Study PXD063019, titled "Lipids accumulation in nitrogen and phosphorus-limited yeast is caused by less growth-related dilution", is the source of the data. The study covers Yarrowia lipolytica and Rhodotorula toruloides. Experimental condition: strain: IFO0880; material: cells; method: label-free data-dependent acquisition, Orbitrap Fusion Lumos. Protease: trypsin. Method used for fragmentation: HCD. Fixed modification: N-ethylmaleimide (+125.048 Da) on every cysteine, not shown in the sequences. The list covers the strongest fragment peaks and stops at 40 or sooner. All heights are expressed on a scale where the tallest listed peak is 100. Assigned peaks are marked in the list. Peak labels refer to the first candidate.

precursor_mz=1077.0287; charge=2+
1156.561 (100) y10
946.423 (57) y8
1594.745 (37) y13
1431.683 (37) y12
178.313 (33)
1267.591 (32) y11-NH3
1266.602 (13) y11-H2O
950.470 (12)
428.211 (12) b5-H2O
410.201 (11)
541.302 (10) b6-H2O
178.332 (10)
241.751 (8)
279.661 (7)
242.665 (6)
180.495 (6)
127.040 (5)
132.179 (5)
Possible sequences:
1. ISASSIYFQPLPYQVDHST	0.60
2. something else	0.40
Neutral mass: 2152.043 Da